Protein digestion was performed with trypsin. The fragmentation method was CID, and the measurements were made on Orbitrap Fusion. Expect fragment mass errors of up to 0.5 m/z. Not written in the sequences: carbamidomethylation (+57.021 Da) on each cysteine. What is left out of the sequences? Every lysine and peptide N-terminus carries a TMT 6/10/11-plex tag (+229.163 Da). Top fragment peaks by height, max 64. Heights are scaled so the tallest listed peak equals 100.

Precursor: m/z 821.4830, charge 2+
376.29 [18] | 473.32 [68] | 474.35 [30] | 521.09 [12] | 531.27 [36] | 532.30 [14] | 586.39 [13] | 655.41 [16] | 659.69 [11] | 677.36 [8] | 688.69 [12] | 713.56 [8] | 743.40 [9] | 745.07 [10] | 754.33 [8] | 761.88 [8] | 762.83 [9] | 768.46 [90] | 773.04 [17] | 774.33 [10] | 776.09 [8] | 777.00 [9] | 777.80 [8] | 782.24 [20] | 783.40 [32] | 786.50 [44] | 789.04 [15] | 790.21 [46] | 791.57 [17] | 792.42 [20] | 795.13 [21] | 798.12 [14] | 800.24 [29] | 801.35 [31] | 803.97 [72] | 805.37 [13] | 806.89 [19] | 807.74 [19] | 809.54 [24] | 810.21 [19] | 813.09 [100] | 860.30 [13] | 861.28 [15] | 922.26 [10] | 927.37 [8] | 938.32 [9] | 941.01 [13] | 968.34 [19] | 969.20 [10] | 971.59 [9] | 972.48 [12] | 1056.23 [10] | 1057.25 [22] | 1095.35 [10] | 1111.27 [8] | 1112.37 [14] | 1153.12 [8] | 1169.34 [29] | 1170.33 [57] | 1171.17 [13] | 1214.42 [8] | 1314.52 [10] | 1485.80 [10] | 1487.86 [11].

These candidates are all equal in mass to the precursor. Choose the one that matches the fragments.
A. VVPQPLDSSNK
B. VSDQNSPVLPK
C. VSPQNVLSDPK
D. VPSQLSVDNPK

Candidate B. Count of matched b and y ions: 3 for A, 11 for B, 3 for C and 6 for D.

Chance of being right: 99%
Ion assignments: 376.29 = y1; 473.32 = y2; 586.39 = y3; 782.24 = y5; 531.27 = b3; 860.30 = b6; 1056.23 = b8; 1169.34 = b9; 532.30 = b3 isotope